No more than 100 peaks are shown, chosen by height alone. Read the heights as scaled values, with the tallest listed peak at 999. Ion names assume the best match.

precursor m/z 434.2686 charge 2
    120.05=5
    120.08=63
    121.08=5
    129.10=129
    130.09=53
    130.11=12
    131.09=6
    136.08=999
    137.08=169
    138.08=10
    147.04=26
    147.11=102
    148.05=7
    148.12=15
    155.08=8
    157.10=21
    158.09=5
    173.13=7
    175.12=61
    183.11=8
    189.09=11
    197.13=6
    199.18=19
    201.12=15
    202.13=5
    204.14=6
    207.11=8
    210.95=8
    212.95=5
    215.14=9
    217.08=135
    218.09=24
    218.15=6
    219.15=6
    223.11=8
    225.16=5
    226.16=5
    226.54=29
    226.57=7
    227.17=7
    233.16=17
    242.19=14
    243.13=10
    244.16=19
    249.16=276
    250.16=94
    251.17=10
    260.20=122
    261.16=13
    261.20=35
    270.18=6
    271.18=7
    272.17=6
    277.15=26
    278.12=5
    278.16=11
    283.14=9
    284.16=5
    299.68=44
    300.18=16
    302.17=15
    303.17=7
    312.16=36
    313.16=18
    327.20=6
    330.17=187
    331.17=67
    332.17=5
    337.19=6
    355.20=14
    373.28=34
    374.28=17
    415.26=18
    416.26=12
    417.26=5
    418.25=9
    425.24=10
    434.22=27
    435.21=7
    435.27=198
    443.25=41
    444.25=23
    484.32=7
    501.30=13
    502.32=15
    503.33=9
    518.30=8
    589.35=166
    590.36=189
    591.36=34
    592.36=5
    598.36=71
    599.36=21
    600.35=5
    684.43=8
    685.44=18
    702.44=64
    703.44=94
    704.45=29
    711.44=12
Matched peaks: y1 (147.11); y2 (244.16); y5 (501.30); y6 (598.36); y6^2 (299.68); y7 (711.44); b2 (157.10); b3 (270.18); y1-NH3 (130.09); y2-H2O (226.16); a2 (129.10); a3 (242.19); a2 isotope (130.11); y1-NH3 isotope (131.09); y1 isotope (148.12); y6^2 isotope (300.18); y6 isotope (599.36)
Leading candidate: GVLPGISPK (confidence 80%)

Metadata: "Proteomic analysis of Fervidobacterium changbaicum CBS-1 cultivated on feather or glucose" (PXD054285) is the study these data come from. Sample origin: Fervidobacterium changbaicum. Conditions of this sample: strain: CBS-1; genome: CP026721. Proteins were subjected to digestion with trypsin. Run on Orbitrap Exploris 480.